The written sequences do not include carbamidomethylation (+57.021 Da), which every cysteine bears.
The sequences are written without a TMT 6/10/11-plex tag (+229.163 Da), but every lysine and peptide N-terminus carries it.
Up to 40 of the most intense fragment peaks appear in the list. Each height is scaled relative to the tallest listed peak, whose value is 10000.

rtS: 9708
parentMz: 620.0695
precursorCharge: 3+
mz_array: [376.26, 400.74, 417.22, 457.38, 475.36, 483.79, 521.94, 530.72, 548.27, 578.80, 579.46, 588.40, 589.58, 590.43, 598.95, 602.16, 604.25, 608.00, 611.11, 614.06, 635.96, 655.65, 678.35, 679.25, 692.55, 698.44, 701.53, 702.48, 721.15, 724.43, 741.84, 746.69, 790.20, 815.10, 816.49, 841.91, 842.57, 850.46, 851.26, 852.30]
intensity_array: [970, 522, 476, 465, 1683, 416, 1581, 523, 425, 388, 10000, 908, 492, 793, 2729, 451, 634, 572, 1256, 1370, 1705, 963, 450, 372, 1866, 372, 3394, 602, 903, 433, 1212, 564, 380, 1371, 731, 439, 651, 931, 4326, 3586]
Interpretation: GGVKLEDLIVK (prob. 99%)
Chemical formula: C77[13C]12H155N16[15N]3O22
Cleavages seen: 5 of 10
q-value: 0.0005
Taxon: Rattus norvegicus
Measured neutral mass: 1857.187 Da
Termini: one end was not made by the enzyme
Stretches of unproven order: G1-E6
Annotation:
* 376.26 = y1
* 475.36 = y2
* 521.94 = b6^2+
* 579.46 = b7^2+
* 588.40 = y3
* 614.06 = prec-H2O^3+
* 635.96 = b8^2+
* 692.55 = b9^2+
* 701.53 = y4
* 702.48 = y4 13C
* 741.84 = b10^2+
* 816.49 = y5

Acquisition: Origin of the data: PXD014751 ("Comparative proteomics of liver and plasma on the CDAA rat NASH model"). Organism(s): Rattus norvegicus. Recorded for this sample: strain: Han Wistar (RjHan:WI); time: 12 weeks on diet; diet: CDAA and CSAA animals mixed in one TMT plex. The sample was digested using trypsin. Instrument: Orbitrap Fusion Lumos; fragmentation: CID. Fragment m/z values are accurate only to about 0.5.